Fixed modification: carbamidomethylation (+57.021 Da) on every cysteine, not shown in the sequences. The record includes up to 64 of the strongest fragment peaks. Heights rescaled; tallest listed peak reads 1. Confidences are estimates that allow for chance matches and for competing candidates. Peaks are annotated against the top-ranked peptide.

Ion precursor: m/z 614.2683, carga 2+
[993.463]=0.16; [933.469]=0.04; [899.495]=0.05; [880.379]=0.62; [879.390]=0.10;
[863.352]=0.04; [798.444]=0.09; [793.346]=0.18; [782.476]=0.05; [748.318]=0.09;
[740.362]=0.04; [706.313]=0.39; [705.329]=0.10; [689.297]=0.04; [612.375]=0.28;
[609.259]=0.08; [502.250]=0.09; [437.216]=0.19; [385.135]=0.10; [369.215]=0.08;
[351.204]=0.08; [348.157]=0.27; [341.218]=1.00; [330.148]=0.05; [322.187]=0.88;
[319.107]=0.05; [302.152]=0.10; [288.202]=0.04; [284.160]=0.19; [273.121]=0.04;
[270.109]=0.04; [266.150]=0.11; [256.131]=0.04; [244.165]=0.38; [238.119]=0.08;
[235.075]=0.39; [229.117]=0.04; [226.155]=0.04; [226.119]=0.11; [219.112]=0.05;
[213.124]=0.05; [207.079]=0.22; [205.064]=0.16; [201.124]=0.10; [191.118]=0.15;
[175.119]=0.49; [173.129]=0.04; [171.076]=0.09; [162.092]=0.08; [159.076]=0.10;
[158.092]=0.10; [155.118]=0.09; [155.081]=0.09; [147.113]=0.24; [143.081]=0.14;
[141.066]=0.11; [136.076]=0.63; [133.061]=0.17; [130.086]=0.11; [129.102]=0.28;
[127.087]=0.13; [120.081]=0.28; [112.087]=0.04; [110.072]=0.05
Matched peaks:
112.09 immonium R-17
120.08 immonium F
127.09 internal PG-28
155.08 internal PG
158.09 y1-17
171.08 b2-64
173.13 internal SI-28
175.12 y1
201.12 internal SI
207.08 a2
235.08 b2
270.11 internal PGN[Deamidated]
284.16 b3-64
322.19 y2
330.15 b3-18
348.16 b3
385.14 internal PGN[Deamidated]D
437.22 y3
609.26 y5
706.31 y6
793.35 y7
863.35 y8-17
880.38 y8
993.46 y9
First choice: M[Oxidation]SISSPGN[Deamidated]DFR
Estimated probability: 0.98
Formula: C50H78N14O20S; Monoisotopic mass: 1226.5238 Da; Backbone bonds with an ion: 8 of 10; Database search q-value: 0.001; From protein: GLNA, glutamine synthase (GLNA, B7G6Q6); Protein positions: 400-410

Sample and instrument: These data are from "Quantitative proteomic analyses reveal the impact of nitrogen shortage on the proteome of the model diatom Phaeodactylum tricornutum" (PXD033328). The analysed material came from Phaeodactylum tricornutum. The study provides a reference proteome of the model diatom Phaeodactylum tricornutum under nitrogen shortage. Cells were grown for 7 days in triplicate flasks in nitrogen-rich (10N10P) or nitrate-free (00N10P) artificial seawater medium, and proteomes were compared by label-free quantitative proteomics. 20 µg protein stacked in NuPAGE gel, in-gel trypsin digestion, tip-based strong cation exchange into 4 fractions, C18 desalting; nanoLC (Reprosil C18, 140 min gradient) on Q Exactive HF, data-dependent MS/MS. Sample details: strain: Pt1 CCMP2561; material: cells; time: 7 days. Proteins were digested with trypsin. The instrument was Q Exactive HF, and the fragmentation method was HCD.